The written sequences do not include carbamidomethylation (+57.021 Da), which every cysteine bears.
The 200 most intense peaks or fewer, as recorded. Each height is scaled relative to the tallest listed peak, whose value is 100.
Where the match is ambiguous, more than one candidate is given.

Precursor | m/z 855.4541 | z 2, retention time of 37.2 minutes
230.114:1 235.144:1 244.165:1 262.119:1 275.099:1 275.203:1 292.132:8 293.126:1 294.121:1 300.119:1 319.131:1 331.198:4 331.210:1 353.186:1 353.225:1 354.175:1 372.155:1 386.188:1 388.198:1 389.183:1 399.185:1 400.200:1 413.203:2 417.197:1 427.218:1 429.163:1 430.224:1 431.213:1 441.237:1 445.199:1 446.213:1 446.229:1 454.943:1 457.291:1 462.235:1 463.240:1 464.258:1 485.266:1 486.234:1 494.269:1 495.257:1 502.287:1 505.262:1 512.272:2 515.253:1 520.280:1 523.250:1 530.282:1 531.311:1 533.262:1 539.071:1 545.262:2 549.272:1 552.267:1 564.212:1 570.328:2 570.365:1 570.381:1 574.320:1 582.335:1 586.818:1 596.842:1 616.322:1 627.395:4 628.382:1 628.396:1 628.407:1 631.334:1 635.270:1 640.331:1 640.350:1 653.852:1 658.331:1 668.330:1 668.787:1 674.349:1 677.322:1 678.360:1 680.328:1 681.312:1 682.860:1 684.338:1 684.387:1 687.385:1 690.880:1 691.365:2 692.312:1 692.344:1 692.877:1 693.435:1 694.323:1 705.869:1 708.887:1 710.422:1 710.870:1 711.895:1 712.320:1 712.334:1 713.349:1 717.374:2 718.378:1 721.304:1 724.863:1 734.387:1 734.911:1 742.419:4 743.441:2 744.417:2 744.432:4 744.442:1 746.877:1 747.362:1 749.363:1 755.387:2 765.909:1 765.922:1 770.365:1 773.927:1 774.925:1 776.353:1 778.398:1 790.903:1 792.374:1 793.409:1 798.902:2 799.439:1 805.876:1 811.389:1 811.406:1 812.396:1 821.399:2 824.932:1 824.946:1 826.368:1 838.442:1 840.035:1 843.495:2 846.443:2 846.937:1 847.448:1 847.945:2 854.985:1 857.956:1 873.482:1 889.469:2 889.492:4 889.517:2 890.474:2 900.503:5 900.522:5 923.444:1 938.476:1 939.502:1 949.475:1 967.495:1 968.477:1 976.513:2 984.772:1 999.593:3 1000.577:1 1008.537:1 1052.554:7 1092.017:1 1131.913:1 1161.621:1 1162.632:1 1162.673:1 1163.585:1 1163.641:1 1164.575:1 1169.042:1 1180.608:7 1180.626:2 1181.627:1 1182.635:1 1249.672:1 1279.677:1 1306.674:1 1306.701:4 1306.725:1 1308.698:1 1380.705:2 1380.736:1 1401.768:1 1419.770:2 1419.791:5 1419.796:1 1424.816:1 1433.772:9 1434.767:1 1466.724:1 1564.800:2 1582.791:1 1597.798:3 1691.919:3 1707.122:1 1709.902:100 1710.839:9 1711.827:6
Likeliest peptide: ISETVQYFDGLGRPK (99%)
Elemental formula: C77H120N20O24; Calculated monoisotopic mass: 1708.8784 Da; Error: +8.9 ppm; Share of listed intensity explained: 15%; Bonds covered: 12 of 14; Neutral mass: 1708.894 Da; Residues the ladder does not order: G12-R13, P14-K15
Fragment ions: y2 (244.165), y4 (457.291), y5 (570.365), y6 (627.395), y7 (742.419), y8 (889.492), y9 (1052.554), y10 (1180.608), y11 (1279.677), y12 (1380.736), y13^2 (755.387), y14^2 (798.902), b4 (431.213), b5 (530.282), b7 (821.399), b8 (968.477), b13 (1466.724), y10-NH3 (1163.585), y11-H2O^2 (631.334), y13-NH3^2 (746.877), b4-H2O (413.203), b5-H2O (512.272), b6-H2O (640.331), b13-H2O^2 (724.863), a5 (502.287), a7 (793.409), parent-H2O^2 (846.443), y6+i (628.396), parent-H2O^2+i (846.937)
Likely also present: YQLGSYVGVGIKDPSK, charge 2, m/z 855.96; its peaks: y3 (331.198), b4 (462.235), y5 (574.320), y8 (843.495), y12 (1249.672), y13 (1306.701), b13 (1380.705), b15 (1564.800)

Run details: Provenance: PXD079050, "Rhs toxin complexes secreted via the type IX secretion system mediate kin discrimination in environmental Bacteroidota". Biological source: Chryseobacterium nematophagum. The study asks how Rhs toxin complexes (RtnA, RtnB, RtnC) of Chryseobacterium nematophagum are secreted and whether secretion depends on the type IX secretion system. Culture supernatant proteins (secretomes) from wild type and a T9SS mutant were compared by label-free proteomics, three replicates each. Sample conditions: material: culture supernatant (secreted proteins); genotype: wild type; time: overnight culture; extract: TCA precipitation. Enzyme: trypsin. Source instrument: timsTOF HT.